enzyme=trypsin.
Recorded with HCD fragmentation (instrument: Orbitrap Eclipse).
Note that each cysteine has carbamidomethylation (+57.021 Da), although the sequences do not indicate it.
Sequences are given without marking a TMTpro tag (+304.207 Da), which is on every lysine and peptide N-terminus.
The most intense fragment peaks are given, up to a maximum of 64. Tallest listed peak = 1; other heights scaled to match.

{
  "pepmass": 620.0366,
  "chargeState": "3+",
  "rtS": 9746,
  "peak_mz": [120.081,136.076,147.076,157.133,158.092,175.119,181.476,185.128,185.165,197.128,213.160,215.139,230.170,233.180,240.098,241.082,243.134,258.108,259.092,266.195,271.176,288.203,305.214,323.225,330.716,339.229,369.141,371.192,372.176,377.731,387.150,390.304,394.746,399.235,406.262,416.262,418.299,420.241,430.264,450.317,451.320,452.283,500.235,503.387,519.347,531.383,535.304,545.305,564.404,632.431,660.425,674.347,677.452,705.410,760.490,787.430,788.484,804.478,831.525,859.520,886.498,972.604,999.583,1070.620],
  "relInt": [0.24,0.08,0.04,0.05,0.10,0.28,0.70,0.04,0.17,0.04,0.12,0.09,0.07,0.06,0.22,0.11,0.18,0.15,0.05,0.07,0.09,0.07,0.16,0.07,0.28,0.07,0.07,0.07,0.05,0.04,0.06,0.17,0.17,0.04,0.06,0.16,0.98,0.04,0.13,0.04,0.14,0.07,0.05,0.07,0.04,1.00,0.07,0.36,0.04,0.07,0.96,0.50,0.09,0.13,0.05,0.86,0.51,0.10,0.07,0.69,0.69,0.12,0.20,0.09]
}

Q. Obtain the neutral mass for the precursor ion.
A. That works out to 1857.088 Da: (m/z − 1.00728) × 3.

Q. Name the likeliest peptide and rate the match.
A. LLEQALVIEEQLR
Assignment confidence: high

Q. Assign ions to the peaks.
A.
| m/z | ion |
|---|---|
| 175.119 | y1 |
| 288.203 | y2 |
| 416.262 | y3 |
| 545.305 | y4 |
| 674.347 | y5 |
| 787.430 | y6 |
| 886.498 | y7 |
| 999.583 | y8 |
| 1070.620 | y9 |
| 418.299 | b1 |
| 531.383 | b2 |
| 660.425 | b3 |
| 788.484 | b4 |
| 859.520 | b5 |
| 972.604 | b6 |
| 158.092 | y1-NH3 |
| 271.176 | y2-NH3 |
| 399.235 | y3-NH3 |
| 390.304 | a1 |
| 503.387 | a2 |
| 632.431 | a3 |
| 760.490 | a4 |
| 831.525 | a5 |
| 157.133 | internal-AL-CO |
| 185.128 | internal-AL |
| 185.165 | internal-LV-CO |
| 213.160 | internal-LV |
| 215.139 | internal-LE-CO |
| 240.098 | internal-EQ-H2O |
| 241.082 | internal-EE-H2O |
| 243.134 | internal-LE |
| 258.108 | internal-EQ |
| 259.092 | internal-EE |
| 369.141 | internal-EEQ-H2O |
| 371.192 | internal-LEQ |
| 372.176 | internal-IEE |
| 387.150 | internal-EEQ |
| 500.235 | internal-IEEQ |
| 305.214 | tag ion |

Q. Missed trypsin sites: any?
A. No.

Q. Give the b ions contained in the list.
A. b1, b2, b3, b4, b5 and b6.

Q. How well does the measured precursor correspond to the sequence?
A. The calculated m/z is 620.0371, so the error is -0.9 ppm.

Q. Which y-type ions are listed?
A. y1, y2, y3, y4, y5, y6, y7, y8 and y9.